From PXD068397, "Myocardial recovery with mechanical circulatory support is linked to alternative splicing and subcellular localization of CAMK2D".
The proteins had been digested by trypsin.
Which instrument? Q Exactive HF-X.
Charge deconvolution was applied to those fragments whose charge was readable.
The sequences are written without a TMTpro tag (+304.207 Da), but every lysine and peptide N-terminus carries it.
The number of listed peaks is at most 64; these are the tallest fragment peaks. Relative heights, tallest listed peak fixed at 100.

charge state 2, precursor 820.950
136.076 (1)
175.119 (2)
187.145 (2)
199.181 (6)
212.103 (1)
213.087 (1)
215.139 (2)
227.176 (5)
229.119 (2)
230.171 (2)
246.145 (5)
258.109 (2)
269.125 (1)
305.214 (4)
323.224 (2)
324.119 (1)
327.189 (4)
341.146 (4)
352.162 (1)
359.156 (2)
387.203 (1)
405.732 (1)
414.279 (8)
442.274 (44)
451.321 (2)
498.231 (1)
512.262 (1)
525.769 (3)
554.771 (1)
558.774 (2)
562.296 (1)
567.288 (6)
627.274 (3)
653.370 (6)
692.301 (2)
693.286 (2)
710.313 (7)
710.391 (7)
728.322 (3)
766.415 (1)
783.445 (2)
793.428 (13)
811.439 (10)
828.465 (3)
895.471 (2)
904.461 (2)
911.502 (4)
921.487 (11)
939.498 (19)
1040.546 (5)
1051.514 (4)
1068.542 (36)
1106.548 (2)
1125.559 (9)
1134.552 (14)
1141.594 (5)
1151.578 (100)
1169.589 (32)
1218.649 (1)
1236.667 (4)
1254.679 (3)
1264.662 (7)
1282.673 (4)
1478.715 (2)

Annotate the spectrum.
246.145 = y2 +LN, 442.274 = b1 +H, 653.370 = b3 +PN, 710.391 = b4 +G, 811.439 = b5 +T, 939.498 = b6 +Q, 1068.542 = b7 +E, 1169.589 = b8 +T, 1282.673 = b9 +I, 229.119 = y2-NH3, 793.428 = b5-H2O, 921.487 = b6-H2O, 1051.514 = b7-NH3, 525.769 = b7-H2O++, 1151.578 = b8-H2O, 1264.662 = b9-H2O, 414.279 = a1, 783.445 = a5, 911.502 = a6, 1040.546 = a7, 1141.594 = a8, 1254.679 = a9, 187.145 = int TI-CO, 199.181 = int IL-CO, 212.103 = int PN, 215.139 = int TI, 227.176 = int IL, 258.109 = int QE, 269.125 = int PNG, 341.146 = int TQE-H2O, 359.156 = int TQE, 498.231 = int PNGTQ, 627.274 = int PNGTQE, 305.214 = tag ion

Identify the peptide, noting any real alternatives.
1) HPNGTQETILLN: 0.99

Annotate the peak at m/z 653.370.
For m/z 653.370, the assignment is b3: the first 3 residues (HPN), charge 1+.

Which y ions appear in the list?
y2.